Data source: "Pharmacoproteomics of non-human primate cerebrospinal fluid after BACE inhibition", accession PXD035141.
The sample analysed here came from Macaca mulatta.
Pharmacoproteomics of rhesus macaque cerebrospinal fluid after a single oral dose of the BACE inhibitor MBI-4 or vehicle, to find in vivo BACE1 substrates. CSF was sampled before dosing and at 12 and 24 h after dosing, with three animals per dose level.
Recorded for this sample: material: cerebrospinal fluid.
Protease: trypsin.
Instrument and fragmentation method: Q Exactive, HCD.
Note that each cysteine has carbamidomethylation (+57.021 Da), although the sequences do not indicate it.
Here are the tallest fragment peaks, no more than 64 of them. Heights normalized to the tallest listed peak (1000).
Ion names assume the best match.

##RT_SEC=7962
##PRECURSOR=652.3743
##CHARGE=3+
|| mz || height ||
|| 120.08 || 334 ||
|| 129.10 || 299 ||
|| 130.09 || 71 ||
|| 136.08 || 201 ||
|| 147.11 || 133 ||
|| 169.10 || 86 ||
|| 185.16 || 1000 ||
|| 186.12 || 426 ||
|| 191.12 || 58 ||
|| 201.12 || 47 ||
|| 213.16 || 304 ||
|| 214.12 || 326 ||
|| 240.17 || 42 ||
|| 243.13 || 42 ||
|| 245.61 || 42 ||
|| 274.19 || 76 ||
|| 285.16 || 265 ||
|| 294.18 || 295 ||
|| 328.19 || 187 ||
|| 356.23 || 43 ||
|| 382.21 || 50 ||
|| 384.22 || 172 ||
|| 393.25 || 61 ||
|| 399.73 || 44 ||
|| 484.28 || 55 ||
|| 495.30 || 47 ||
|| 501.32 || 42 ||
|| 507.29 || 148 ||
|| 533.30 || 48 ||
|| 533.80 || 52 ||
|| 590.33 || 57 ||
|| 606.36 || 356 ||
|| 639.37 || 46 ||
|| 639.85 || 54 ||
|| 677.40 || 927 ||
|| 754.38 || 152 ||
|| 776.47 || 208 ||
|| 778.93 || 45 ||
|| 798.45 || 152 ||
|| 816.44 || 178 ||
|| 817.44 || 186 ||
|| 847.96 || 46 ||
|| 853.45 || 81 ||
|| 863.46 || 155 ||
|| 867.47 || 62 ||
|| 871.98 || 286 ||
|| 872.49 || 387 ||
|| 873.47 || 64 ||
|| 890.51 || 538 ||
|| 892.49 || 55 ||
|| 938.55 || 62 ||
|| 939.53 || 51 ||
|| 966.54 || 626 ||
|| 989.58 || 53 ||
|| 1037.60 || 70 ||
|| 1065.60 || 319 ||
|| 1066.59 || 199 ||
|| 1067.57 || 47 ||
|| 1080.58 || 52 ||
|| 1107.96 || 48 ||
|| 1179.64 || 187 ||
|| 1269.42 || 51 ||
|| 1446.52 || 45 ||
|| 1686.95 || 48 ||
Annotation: {"147.11": "y1 +K", "294.18": "y2 +F", "393.25": "y3 +V", "507.29": "y4 +N", "606.36": "y5 +V", "677.40": "y6 +A", "776.47": "y7 +V", "890.51": "y8 +N", "989.58": "y9 +V", "495.30": "y9 2+", "871.98": "y17 2+", "213.16": "b2 +VL", "328.19": "b3 +D", "798.45": "b8", "399.73": "b8 2+", "966.54": "b10 +PA", "1065.60": "b11 +V", "533.30": "b11 2+", "1179.64": "b12 +N", "590.33": "b12 2+", "129.10": "y1-H2O", "130.09": "y1-NH3", "863.46": "y17-NH3 2+", "185.16": "a2", "169.10": "internal-PA", "186.12": "internal-VN-CO", "214.12": "internal-VN", "285.16": "internal-AVN", "382.21": "internal-PAVN", "384.22": "internal-AVNV", "120.08": "immonium F", "533.80": "b11 2+ M+1", "872.49": "y17 2+ M+1"}
Interpretation: VLDAVRGSPAVNVAVNVFK, probability 99%
Modified residues: none | Formula: C88H147N25O25 | Monoisotopic mass: 1954.1000 Da | Intensity explained: 79% | Measured neutral mass: 1954.101 Da